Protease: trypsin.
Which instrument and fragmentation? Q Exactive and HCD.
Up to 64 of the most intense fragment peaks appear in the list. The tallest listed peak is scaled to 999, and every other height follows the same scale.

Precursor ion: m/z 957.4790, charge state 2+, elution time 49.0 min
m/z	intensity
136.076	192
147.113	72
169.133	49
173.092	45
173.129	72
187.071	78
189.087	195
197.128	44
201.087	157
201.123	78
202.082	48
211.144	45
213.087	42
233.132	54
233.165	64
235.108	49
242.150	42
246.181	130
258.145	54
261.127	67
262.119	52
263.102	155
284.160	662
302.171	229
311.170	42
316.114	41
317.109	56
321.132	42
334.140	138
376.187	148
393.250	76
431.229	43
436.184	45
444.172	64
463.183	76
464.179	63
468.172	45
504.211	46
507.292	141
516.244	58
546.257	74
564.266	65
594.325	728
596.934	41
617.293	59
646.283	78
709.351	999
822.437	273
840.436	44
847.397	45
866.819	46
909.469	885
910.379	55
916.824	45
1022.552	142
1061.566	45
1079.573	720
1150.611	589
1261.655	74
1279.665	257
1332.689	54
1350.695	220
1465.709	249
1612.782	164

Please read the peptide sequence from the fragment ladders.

Precursor: m/z 957.4790; charge: 2+; neutral mass: 1912.943 Da.

In the y series, reading runs from the C-terminus and begins at water plus a proton (19.018):
y1 147.113: +128.095 = K
y2 246.181: +99.068 = V
y3 393.250: +147.069 = F
y4 507.292: +114.042 = N
y5 594.325: +87.033 = S
y6 709.351: +115.026 = maybe D
y7 822.437: +113.086 = L/I
y8 909.469: +87.032 = S
y9 1022.552: +113.083 = L/I
y10 1079.573: +57.021 = G
y11 1150.611: +71.038 = A
y12 1279.665: +129.054 = E
y13 1350.695: +71.030 = A
y14 1465.709: +115.014 = D
y15 1612.782: +147.073 = F
Delta mass, final y ion to intact peptide (MH+): 301.17 = an unresolved gap

b ions read from the N-terminal end; the starting point is a proton (1.007):
b2 189.087: +188.080 = a mass that would fit G + M, or S + T
b3 302.171: +113.084 = L/I
b5 564.266: +262.095 = a mass that would fit D + F, or M + M

So far the sequence reads [188.080 Da]LFDAEAGLSL[115.026 Da]SNFVK, with masses in place of the unread parts. Each L may be isoleucine.

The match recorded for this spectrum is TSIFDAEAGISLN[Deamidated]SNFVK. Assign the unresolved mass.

188.080: TS, 188.080 by calculation
115.026: N[Deamidated], 115.027 by calculation
Calculated mass 1912.942 Da; observed 1912.943 Da.

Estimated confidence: confident
What each peak is:
y1	147.113
int(AE-CO)	173.092
int(SI-CO)	173.129
int(DA)	187.071
b2	189.087
int(AE)	201.087
int(SI)	201.123
int(SN)	202.082
int(FD-CO)	235.108
int(AGI)	242.150
y2	246.181
int(GIS)	258.145
int(NF)	262.119
int(FD)	263.102
b3-H2O	284.160
b3	302.171
int(DAE)	316.114
int(N[Deamidated]SN)	317.109
int(FDA)	334.140
int(IFD)	376.187
y3	393.250
b4-H2O	431.229
int(FDAE)	463.183
int(N[Deamidated]SNF)	464.179
y4	507.292
b5-H2O	546.257
b5	564.266
y5	594.325
b6-H2O	617.293
y6	709.351
y7	822.437
y8	909.469
y9	1022.552
y10-H2O	1061.566
y10	1079.573
y11	1150.611
y12	1279.665
y13-H2O	1332.689
y13	1350.695
y14	1465.709
y15	1612.782